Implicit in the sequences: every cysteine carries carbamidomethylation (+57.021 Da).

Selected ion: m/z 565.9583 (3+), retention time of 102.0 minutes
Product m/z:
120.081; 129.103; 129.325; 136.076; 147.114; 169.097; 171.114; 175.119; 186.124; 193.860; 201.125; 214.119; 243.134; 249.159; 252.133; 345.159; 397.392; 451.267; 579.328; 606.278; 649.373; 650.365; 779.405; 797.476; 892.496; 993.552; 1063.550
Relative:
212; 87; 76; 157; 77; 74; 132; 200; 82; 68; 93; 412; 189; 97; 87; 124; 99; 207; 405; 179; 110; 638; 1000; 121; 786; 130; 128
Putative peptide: VNMFNPTLEAQYIR (very strong)
Chemical formula: C76H118N20O22S
Mass error: +4.7 ppm
Matched intensity: 79%
Bond coverage: 10 of 13
Source protein: Lactadherin (Mfge8, Q3TDU5)
Measured neutral mass: 1694.853 Da
Assignments: 120.08 imm F | 136.08 imm Y | 175.12 y1 | 186.12 a2 | 214.12 b2 | 243.13 int LE | 345.16 b3 | 451.27 y3 | 579.33 y4 | 606.28 b5 | 650.37 y5 | 779.41 y6 | 892.50 y7 | 993.55 y8

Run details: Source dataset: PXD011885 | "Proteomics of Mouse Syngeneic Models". Source organism: Mus musculus. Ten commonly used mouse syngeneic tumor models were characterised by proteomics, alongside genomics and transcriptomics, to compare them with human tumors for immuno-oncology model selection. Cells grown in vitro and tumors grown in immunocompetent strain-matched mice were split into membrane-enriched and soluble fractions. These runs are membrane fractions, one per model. Sample details: strain: RENCA; tumor type: renal cancer; extract: membrane-enriched fraction. The digestion used trypsin. The spectra come from Q Exactive, and fragmentation was by HCD.